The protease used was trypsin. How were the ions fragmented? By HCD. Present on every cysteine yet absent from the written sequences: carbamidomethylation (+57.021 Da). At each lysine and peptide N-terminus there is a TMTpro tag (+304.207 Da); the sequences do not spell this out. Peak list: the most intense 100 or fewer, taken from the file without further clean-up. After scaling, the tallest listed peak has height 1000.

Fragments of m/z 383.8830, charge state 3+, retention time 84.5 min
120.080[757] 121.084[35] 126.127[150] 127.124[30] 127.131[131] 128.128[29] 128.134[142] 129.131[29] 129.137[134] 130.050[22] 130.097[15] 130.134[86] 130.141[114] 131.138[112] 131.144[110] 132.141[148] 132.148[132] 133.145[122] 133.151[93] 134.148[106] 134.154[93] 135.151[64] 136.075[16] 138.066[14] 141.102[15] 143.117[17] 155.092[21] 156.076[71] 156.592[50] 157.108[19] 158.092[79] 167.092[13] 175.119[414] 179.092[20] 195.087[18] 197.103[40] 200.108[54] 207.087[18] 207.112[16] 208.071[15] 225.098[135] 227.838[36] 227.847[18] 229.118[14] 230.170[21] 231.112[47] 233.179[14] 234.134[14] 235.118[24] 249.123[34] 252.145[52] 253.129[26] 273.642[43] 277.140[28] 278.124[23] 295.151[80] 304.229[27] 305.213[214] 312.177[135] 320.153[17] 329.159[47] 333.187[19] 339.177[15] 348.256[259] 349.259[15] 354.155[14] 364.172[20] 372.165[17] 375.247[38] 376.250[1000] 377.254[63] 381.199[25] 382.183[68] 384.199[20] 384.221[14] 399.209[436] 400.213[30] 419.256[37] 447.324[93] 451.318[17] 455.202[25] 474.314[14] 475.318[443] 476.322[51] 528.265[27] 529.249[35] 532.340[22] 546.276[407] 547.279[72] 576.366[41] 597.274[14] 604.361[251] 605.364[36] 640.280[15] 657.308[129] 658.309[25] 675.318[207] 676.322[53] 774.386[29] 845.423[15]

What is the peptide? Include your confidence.
AVEFSHR 0.99

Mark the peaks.
y1 175.119
y2 312.177
y2(2+) 156.592
y3 399.209
y3(2+) 200.108
y4 546.276
y4(2+) 273.642
y5 675.318
y6 774.386
b1 376.250
b2 475.318
b3 604.361
y1-H2O 157.108
y1-NH3 158.092
y2-NH3 295.151
y3-H2O 381.199
y3-NH3 382.183
y4-H2O 528.265
y4-NH3 529.249
y5-H2O 657.308
y5-H2O(2+) 329.159
a1 348.256
a2 447.324
a3 576.366
SH-CO internal 197.103
SH-H2O internal 207.087
SH internal 225.098
VE internal 229.118
FSH-H2O internal 354.155
FSH internal 372.165
immonium F 120.080
tag ion 305.213
reporter ion 126.127
reporter ion 127.124
reporter ion 127.131
reporter ion 128.128
reporter ion 128.134
reporter ion 129.131
reporter ion 129.137
reporter ion 130.134
reporter ion 130.141
reporter ion 131.138
reporter ion 131.144
reporter ion 132.141
reporter ion 132.148
reporter ion 133.145
reporter ion 133.151
reporter ion 134.148
reporter ion 134.154
reporter ion 135.151
immonium F isotope 121.084
a1 isotope 349.259
b1 isotope 377.254
y3 isotope 400.213
b2 isotope 476.322
y4 isotope 547.279
b3 isotope 605.364
y5-H2O isotope 658.309
y5 isotope 676.322

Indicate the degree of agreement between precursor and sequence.
Taking 383.8827 as the calculated m/z, the error equals +0.8 ppm.